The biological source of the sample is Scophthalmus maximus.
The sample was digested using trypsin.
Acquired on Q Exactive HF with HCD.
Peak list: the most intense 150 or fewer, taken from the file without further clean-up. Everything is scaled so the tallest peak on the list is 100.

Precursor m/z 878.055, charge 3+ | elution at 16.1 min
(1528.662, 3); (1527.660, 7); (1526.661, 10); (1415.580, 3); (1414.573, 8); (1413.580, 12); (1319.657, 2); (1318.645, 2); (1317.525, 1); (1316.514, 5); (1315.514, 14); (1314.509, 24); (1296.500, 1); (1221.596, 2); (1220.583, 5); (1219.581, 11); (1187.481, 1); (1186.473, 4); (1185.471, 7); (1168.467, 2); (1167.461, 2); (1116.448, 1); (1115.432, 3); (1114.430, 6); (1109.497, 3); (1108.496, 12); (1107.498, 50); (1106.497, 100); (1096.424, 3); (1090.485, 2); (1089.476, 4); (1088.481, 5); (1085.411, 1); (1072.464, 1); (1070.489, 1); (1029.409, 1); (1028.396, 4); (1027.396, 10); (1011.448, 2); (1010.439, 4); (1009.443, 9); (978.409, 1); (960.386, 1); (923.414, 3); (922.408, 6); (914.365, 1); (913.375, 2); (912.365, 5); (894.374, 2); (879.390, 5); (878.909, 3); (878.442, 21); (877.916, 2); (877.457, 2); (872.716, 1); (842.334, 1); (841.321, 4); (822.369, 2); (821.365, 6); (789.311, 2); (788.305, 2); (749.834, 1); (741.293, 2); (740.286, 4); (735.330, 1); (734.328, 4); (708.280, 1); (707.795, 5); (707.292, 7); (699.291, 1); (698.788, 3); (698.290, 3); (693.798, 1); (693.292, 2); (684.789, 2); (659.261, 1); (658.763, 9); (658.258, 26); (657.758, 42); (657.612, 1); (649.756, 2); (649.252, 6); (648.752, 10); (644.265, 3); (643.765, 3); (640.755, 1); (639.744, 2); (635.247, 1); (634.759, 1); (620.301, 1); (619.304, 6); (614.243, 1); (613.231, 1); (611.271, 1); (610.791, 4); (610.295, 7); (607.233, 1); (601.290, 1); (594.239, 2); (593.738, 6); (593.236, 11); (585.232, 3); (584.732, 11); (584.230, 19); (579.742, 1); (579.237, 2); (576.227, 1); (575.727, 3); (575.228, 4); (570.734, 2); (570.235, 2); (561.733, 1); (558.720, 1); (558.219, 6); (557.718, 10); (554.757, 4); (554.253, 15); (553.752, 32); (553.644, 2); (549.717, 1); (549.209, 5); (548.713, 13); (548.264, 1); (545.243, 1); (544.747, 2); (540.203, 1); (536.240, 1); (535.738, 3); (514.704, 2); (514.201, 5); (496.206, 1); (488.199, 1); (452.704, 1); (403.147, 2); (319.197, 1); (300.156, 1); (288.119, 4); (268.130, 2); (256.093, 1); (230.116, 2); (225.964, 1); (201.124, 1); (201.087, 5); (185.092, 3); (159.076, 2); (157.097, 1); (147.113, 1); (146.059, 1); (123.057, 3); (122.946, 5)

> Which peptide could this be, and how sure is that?
#1 TQEHDETADSAEVLPSTSDANDTAK, secure, 99%

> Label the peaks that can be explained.
| m/z | ion |
|---|---|
| 1106.497 | y11 |
| 1107.498 | y11+i |
| 657.758 | b12(2+) |
| 553.752 | y11(2+) |
| 658.258 | b12(2+)+i |
| 1314.509 | b12 |
| 584.230 | b11-H2O(2+) |
| 554.253 | y11(2+)+i |
| 1315.514 | b12+i |
| 548.713 | b10-H2O(2+) |
| 1413.580 | b13 |
| 1108.496 | y11+2i |
| 584.732 | b11-H2O(2+)+i |
| 1219.581 | y12 |
| 593.236 | b11(2+) |
| 557.718 | b10(2+) |
| 648.752 | b12-H2O(2+) |
| 1526.661 | b14 |
| 1027.396 | b9 |
| 1009.443 | y10 |
| 658.763 | b12(2+)+2i |
| 1414.573 | b13+i |
| 1527.660 | b14+i |
| 1185.471 | b11 |
| 707.292 | b13(2+) |
| 610.295 | y12(2+) |
| 619.304 | y6 |
| 922.408 | y9 |
| 593.738 | b11(2+)+i |
| 649.252 | b12-H2O(2+)+i |
| 821.365 | y8 |
| 558.219 | b10(2+)+i |
| 1114.430 | b10 |
| 549.209 | b10-H2O(2+)+i |
| 1088.481 | y11-H2O |
| 1220.583 | y12+i |
| 514.201 | b9(2+) |
| 201.087 | internal AE |
| 912.365 | b8 |
| 1316.514 | b12+2i |
| 707.795 | b13(2+)+i |
| 1089.476 | y11-H2O+i |
| 1186.473 | b11+i |
| 288.119 | internal TAD |
| 1010.439 | y10+i |
| 1028.396 | b9+i |
| 554.757 | y11(2+)+2i |
| 740.286 | b6 |
| 734.328 | y7 |
| 610.791 | y12(2+)+i |
| 1109.497 | y11+3i |
| 1528.662 | b14+2i |
| 698.290 | b13-H2O(2+) |
| 185.092 | internal PS |
| 585.232 | b11-H2O(2+)+2i |
| 1115.432 | b10+i |
| 698.788 | b13-H2O(2+)+i |
| 1415.580 | b13+2i |
| 923.414 | y9+i |
| 1096.424 | b10-H2O |
| 1167.461 | b11-H2O |
| 159.076 | internal SA |
| 913.375 | b8+i |
| 822.369 | y8+i |
| 514.704 | b9(2+)+i |
| 1318.645 | y13 |
| 1319.657 | y13+i |
| 649.756 | b12-H2O(2+)+2i |
| 1221.596 | y12+2i |
| 1168.467 | b11-H2O+i |
| 403.147 | internal DSAE |
| 1090.485 | y11-H2O+2i |
| 1011.448 | y10+2i |
| 594.239 | b11(2+)+2i |
| 544.747 | y11-H2O(2+) |
| 741.293 | b6+i |
| 230.116 | b2 |
| 1317.525 | b12+3i |
| 147.113 | y1 |
| 659.261 | b12(2+)+3i |
| 558.720 | b10(2+)+2i |
| 548.264 | y5 |
| 1296.500 | b12-H2O |
| 157.097 | internal PS-CO |
| 319.197 | y3 |
| 300.156 | internal AEV |
| 1187.481 | b11+2i |
| 601.290 | y6-H2O |
| 1029.409 | b9+2i |
| 452.704 | y9-H2O(2+) |
| 488.199 | internal PSTSD |
| 201.124 | y2-NH3 |
| 699.291 | b13-H2O(2+)+2i |
| 735.330 | y7+i |

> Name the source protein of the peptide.
Putative nuclear GTPase SLIP-GC-like (LOC118288793, A0A2U9CWQ2), residues 84 to 108.

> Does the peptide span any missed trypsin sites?
No.